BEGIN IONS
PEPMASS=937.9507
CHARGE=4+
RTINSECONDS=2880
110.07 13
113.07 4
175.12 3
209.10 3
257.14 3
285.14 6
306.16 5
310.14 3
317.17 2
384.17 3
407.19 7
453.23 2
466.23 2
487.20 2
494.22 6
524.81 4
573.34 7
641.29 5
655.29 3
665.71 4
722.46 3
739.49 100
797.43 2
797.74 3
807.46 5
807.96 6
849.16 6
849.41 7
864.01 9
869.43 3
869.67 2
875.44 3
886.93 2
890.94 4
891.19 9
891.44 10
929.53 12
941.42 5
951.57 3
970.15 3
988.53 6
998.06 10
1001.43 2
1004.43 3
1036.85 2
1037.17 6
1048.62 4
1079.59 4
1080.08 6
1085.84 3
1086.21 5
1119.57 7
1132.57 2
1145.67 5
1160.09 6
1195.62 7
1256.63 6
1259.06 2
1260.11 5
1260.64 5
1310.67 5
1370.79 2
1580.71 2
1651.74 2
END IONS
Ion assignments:
Imm-H	110.07
y1+	175.12
internal-AH	209.10
internal-HF-CO	257.14
internal-HF	285.14
internal-PAH	306.16
internal-PPD	310.14
internal-PPPD	407.19
a5+	466.23
internal-HFSD	487.20
b5+	494.22
y9++	524.81
y10++	573.34
b6+	641.29
internal-PAHFSD	655.29
y17+++	665.71
y6-NH3+	722.46
y6+	739.49
y14++	807.46
y14++ isotope	807.96
y15++	864.01
y31++++	890.94
y31++++ isotope	891.19
y31++++ 2nd isotope	891.44
y16++	929.53
y8+	951.57
y17++	998.06
b10+	1001.43
y27+++	1036.85
y27+++ isotope	1037.17
y9+	1048.62
y18++	1079.59
y18++ isotope	1080.08
y10+	1145.67
y12+	1370.79
Candidates, best first:
* GMPAHFSDSAQ(+0.98)TEAC(+57.02)YHMLSRPQPPPDPLLLQR 0.80
* GMPAHFSDSAQTEAC(+57.02)YHMLSRPQPPPDPLLLQR isolated at M+1 0.10
Protein's organism: Homo sapiens

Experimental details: Species: Homo sapiens. Protease: trypsin. Frag. method: HCD.